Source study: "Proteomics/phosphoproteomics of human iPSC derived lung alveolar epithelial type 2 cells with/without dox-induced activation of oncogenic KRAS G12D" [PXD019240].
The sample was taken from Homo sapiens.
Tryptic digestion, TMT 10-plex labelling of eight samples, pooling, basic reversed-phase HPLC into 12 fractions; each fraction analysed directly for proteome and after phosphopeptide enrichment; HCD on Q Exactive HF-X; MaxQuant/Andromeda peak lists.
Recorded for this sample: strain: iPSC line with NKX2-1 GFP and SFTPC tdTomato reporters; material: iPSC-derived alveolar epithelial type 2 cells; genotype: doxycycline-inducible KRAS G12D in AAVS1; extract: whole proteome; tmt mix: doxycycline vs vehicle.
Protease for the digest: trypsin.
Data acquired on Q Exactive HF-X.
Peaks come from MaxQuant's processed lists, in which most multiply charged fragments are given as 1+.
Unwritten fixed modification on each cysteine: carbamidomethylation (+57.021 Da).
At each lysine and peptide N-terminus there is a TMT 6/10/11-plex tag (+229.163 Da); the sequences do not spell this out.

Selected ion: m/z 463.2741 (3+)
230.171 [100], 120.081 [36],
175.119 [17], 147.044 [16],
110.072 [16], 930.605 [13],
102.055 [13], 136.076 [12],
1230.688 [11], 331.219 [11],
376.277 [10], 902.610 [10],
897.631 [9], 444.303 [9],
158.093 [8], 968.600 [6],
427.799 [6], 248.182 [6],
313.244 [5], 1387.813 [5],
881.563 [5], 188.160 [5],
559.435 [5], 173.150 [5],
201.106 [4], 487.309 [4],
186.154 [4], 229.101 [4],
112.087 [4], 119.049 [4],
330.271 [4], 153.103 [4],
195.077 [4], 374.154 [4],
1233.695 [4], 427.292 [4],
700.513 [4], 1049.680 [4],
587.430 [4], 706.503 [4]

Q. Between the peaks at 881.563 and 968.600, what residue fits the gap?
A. The peaks are 87.037 apart, matching serine (S) with residue mass 87.032.

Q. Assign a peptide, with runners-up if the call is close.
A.
1. KFFSASSR, 0.98

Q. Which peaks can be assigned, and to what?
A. 112.087 imm R-NH3; 120.081 imm F; 158.093 y1-NH3+; 175.119 y1+; 230.171 intact tag; 559.435 a1+; 587.430 b1+; 706.503 a2+; 881.563 b3+; 968.600 b4+; 1387.813 prec+

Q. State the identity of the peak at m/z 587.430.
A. It is b1+ at m/z 587.430: the first residue (K), charge 1+.

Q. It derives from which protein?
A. Rab5 GDP/GTP exchange factor (RABGEF1, Q9UJ41), residues 103 to 110.

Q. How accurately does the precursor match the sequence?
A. theoretical_mz=463.2748; error=-1.5 ppm.

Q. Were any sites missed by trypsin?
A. 1, after K1.